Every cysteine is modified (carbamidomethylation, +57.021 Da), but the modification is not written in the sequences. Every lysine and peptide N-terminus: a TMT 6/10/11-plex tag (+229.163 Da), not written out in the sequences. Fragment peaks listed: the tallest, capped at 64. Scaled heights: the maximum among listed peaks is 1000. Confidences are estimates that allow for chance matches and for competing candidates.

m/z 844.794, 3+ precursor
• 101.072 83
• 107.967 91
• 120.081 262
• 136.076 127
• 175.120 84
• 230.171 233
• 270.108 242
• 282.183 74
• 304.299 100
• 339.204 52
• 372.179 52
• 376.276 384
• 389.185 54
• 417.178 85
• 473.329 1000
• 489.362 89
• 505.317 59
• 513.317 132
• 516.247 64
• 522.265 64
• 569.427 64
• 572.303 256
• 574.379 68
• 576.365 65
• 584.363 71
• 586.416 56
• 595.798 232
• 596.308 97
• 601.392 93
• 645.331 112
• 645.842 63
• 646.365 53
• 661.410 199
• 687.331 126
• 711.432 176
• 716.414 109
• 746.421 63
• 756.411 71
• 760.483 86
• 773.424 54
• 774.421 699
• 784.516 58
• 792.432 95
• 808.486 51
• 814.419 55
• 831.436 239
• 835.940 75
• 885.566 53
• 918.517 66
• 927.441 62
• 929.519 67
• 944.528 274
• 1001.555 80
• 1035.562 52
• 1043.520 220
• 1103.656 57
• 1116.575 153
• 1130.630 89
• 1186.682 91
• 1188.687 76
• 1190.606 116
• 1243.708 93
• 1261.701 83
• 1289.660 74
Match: ESLSQPGDFVLSVLN(deam)DQPK
Confidence in the match: firm, 98%
Modified residues: deamidation on N15 | Calculated mass: 2531.3525 Da | Cleavages seen: 12 of 18 | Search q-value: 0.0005 | Source protein: Tyrosine-protein phosphatase non-receptor type 6 (Ptpn6, P81718) | Protein positions: 139-157 | Measured neutral mass: 2531.360 Da | Order not fixed by the main ion series: E1-S4, P6-D8, S12-V13
Ion assignments:
• 101.072 83 immonium Q
• 107.967 91 ?
• 120.081 262 immonium F
• 136.076 127 ?
• 175.120 84 ?
• 230.171 233 tag ion
• 270.108 242 int PGD
• 282.183 74 ?
• 304.299 100 ?
• 339.204 52 ?
• 372.179 52 ?
• 376.276 384 y1
• 389.185 54 ?
• 417.178 85 int PGDF
• 473.329 1000 y2
• 489.362 89 ?
• 505.317 59 ?
• 513.317 132 ?
• 516.247 64 int PGDFV
• 522.265 64 ?
• 569.427 64 ?
• 572.303 256 ?
• 574.379 68 ?
• 576.365 65 ?
• 584.363 71 y3-NH3
• 586.416 56 ?
• 595.798 232 ?
• 596.308 97 ?
• 601.392 93 y3
• 645.331 112 ?
• 645.842 63 ?
• 646.365 53 b4
• 661.410 199 ?
• 687.331 126 ?
• 711.432 176 ?
• 716.414 109 y4
• 746.421 63 a5
• 756.411 71 b5-H2O
• 760.483 86 ?
• 773.424 54 ?
• 774.421 699 b5
• 784.516 58 ?
• 792.432 95 ?
• 808.486 51 ?
• 814.419 55 y5-NH3
• 831.436 239 y5
• 835.940 75 ?
• 885.566 53 ?
• 918.517 66 ?
• 927.441 62 ?
• 929.519 67 ?
• 944.528 274 y6
• 1001.555 80 ?
• 1035.562 52 y17-NH3++
• 1043.520 220 b8
• 1103.656 57 ?
• 1116.575 153 ?
• 1130.630 89 y8
• 1186.682 91 ?
• 1188.687 76 ?
• 1190.606 116 b9
• 1243.708 93 y9
• 1261.701 83 ?
• 1289.660 74 b10

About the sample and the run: The origin of the sample is Rattus norvegicus. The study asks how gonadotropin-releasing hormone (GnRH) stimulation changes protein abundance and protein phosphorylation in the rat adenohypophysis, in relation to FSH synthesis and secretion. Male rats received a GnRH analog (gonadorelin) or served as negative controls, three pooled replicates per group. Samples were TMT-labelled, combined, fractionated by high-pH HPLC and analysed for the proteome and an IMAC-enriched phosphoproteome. Recorded for this sample: material: adenohypophysis; multiplexed conditions: negative control and GnRH (gonadorelin) treated. Digestion: trypsin. MS2 spectra: HCD, acquired on Q Exactive HF.